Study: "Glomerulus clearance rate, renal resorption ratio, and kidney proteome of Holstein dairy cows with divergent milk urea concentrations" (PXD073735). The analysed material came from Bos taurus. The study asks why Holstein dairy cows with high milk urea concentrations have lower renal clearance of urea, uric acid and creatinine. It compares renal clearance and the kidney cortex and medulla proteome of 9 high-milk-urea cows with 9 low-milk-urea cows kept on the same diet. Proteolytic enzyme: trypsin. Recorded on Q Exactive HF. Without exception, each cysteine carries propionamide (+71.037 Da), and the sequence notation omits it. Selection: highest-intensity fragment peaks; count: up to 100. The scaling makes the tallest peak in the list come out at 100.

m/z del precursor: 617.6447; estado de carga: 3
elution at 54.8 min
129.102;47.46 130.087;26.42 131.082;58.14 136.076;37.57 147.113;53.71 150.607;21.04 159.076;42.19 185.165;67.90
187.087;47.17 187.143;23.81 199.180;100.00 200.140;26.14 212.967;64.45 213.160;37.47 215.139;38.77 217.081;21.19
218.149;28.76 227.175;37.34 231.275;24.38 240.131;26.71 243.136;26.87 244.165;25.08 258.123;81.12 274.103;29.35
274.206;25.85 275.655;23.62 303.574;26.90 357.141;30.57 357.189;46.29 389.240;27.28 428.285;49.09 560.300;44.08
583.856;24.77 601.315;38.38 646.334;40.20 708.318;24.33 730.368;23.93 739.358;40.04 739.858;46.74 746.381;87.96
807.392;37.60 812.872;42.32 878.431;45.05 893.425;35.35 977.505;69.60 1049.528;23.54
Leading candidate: ILM[+15.9949]ADADGATKFPDIEK
Assignment confidence: 90%
Other contenders: none
Formula: C81H131N19O28S | Monoisotopic mass: 1849.9132 Da | Precursor error: -0.5 ppm | Bond coverage: 6 of 16 | Measured neutral mass: 1849.912 Da
What each peak is: 147.113 y1; 389.240 y3; 601.315 y5; 646.334 y12(2+); 739.358 y14(2+); 812.872 y15(2+); 227.175 b2; 129.102 y1-H2O; 130.087 y1-NH3; 730.368 y6-H2O; 199.180 a2; 739.858 y14(2+)+i
Likely interfering peptide: AWVAVMTEAEK (2+), giving 258.123 b2; 357.189 b3; 708.318 y6; 807.392 y7; 878.431 y8